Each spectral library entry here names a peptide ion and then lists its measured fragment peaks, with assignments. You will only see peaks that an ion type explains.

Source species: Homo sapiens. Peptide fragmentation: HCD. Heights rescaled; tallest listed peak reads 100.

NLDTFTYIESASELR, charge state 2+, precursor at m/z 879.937
120.081 <24> <Imm-F>;
175.119 <29> <y1>;
200.139 <100> <a2>;
211.107 <18> <b2-NH3>;
217.082 <24> <int(DT)>;
228.134 <53> <b2>;
288.203 <30> <y2>;
343.159 <20> <b3>;
426.198 <15> <b4-H2O>;
504.277 <17> <y4>;
575.313 <20> <y5>;
662.348 <32> <y6>;
791.391 <53> <y7>;
904.478 <64> <y8>;
1067.535 <68> <y9>;
1168.587 <77> <y10>;
1315.655 <29> <y11>;
1416.706 <28> <y12>
Chance of being right: 99%

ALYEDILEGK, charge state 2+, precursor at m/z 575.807
129.103 <19> <y1-H2O>;
130.087 <7> <y1-NH3>;
136.076 <86> <Imm-Y>;
147.114 <10> <y1>;
157.134 <100> <a2>;
185.130 <29> <b2>;
186.125 <6> <y2-H2O>;
201.124 <5> <int(DI-CO)>;
204.136 <41> <y2>;
227.176 <2> <int(IL)>;
229.120 <6> <int(DI)>;
243.135 <8> <int(LE)>;
245.078 <3> <int(ED)>;
265.120 <34> <int(YE-CO)>;
293.114 <21> <int(YE)>;
300.157 <3> <int(LEG)>;
315.168 <34> <y3-H2O>;
333.178 <23> <y3>;
342.205 <8> <int(DIL)>;
348.195 <2> <b3>;
358.163 <6> <int(EDI)>;
408.142 <25> <int(YED)>;
446.263 <30> <y4>;
471.248 <6> <int(EDIL)>;
521.230 <7> <int(LYED)>;
559.349 <23> <y5>;
674.376 <59> <y6>;
785.405 <12> <y7-H2O>;
803.419 <34> <y7>;
966.482 <54> <y8>
Chance of being right: 99%

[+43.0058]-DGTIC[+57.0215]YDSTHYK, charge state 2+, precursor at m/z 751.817
110.071 <27> <Imm-H>;
129.102 <10> <y1-H2O>;
130.086 <8> <y1-NH3>;
131.045 <8> <a1>;
133.043 <10> <Imm-C(cam)>;
136.076 <25> <Imm-Y>;
147.113 <19> <y1>;
159.040 <23> <b1>;
216.062 <21> <b2>;
239.114 <6> <int(TH)>;
254.150 <8> <int(GTI-H2O)>;
272.161 <14> <int(GTI)>;
273.135 <7> <int(HY-CO)>;
274.122 <10> <int(IC[+57.0215])>;
289.115 <22> <a3>;
299.099 <100> <b3-H2O>;
301.130 <21> <int(HY)>;
310.176 <25> <y2>;
317.109 <65> <b3>;
326.146 <10> <int(STH)>;
412.183 <25> <b4-H2O>;
439.129 <13> <int(C[+57.0215]YD)>;
441.173 <10> <int(DSTH)>;
447.235 <42> <y3>;
537.221 <11> <y8^2>;
548.283 <15> <y4>;
635.315 <35> <y5>;
913.408 <57> <y7>;
1055.428 <8> <y8-H2O>;
1073.436 <89> <y8>;
1186.521 <23> <y9>
Chance of being right: 99%

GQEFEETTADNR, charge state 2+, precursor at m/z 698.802
169.061 <50> <b2-NH3>;
175.119 <20> <y1>;
186.088 <91> <b2>;
249.124 <20> <int(EF-CO)>;
277.119 <17> <int(EF)>;
289.162 <100> <y2>;
298.104 <30> <b3-NH3>;
315.130 <43> <b3>;
404.189 <14> <y3>;
475.226 <18> <y4>;
576.274 <33> <y5>;
677.322 <63> <y6>;
788.355 <16> <y7-H2O>;
806.365 <78> <y7>;
917.397 <17> <y8-H2O>;
935.408 <80> <y8>;
1082.476 <88> <y9>;
1193.509 <17> <y10-H2O>;
1211.519 <58> <y10>
Chance of being right: 99%

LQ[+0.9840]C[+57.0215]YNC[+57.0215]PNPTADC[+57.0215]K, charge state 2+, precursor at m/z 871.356
129.102 <5> <y1-H2O>;
130.086 <5> <y1-NH3>;
133.043 <53> <Imm-C(cam)>;
136.076 <12> <Imm-Y>;
147.113 <9> <y1>;
212.102 <10> <int(PN)>;
215.139 <28> <a2>;
243.133 <33> <b2>;
275.080 <11> <int(NC[+57.0215])>;
278.113 <4> <int(YN)>;
289.131 <9> <y2-H2O>;
290.079 <8> <int(Q[+0.9840]C[+57.0215])>;
290.113 <3> <y2-NH3>;
296.105 <43> <int(C[+57.0215]Y-CO)>;
307.142 <76> <y2>;
324.099 <20> <int(C[+57.0215]Y)>;
372.132 <10> <int(NC[+57.0215]P)>;
375.170 <4> <a3>;
385.169 <15> <int(PTAD)>;
403.163 <37> <b3>;
422.169 <26> <y3>;
438.143 <29> <int(C[+57.0215]YN)>;
493.206 <23> <y4>;
545.199 <3> <int(PTADC[+57.0215])>;
594.254 <13> <y5>;
596.267 <15> <int(PNPTAD)>;
598.173 <9> <int(C[+57.0215]YNC[+57.0215])>;
673.297 <14> <y6-H2O>;
680.270 <5> <b5>;
691.305 <98> <y6>;
788.323 <5> <y7-NH3>;
805.350 <9> <y7>;
884.392 <4> <y8-H2O>;
885.383 <5> <y8-NH3>;
902.402 <100> <y8>;
1045.401 <4> <y9-NH3>;
1062.434 <21> <y9>;
1176.469 <22> <y10>;
1339.532 <8> <y11>;
1499.554 <3> <y12>
Chance of being right: 99%